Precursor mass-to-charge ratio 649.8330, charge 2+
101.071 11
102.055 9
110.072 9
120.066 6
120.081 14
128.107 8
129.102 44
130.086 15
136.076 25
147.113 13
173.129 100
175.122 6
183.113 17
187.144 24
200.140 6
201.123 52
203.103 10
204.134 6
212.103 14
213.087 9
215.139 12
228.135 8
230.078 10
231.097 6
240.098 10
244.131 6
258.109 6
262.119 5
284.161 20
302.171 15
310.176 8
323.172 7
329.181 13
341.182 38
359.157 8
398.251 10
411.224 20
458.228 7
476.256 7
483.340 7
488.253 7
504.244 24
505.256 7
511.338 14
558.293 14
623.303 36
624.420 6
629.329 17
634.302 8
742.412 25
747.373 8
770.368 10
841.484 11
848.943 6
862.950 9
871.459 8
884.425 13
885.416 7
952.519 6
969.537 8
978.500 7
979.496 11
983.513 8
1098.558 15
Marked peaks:
| m/z | ion |
|---|---|
| 173.129 | a2 |
| 201.123 | b2 |
| 341.182 | int(PDK) |
| 623.303 | y5 |
| 136.076 | Y immonium |
| 504.244 | int(PDKY) |
| 284.161 | b3-H2O |
| 411.224 | y3 |
| 183.113 | b2-H2O |
| 302.171 | b3 |
| 120.081 | F immonium |
| 329.181 | int(TIN) |
| 979.496 | y8-H2O |
| 770.368 | y6 |
| 102.055 | y1-H2O |
| 488.253 | int(FPDK) |
| 120.066 | y1 |
Assignment: TVTINFPDKYT (prob. 0.99)
Modified residues: none | Molecular formula: C60H91N13O19 | Calculated mass: 1297.6554 Da | Mass error: -3.1 ppm | Explained intensity: 46% | Bonds covered: 6 of 10 | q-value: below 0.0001
Another precursor seems to contribute: VTEQVLAFTYK/2 at m/z 649.86, with y1 147.113, y2 310.176, b4 458.228, y4 558.293, y5 629.329, y6 742.412, y7 841.484, y8 969.537

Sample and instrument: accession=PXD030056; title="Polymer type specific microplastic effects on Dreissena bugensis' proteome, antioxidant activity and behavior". The material is from Dreissena rostriformis bugensis. Digestive gland lysed in urea/thiourea/CHAPS buffer, sonicated, reduced, alkylated and trypsin-digested in solution; nano-LC on PepMap C18 (50 cm) with 170 min gradient; Q Exactive HF-X data-dependent acquisition, top 15. Sample conditions: material: digestive gland. The digesting enzyme was trypsin. The instrument was Q Exactive HF-X.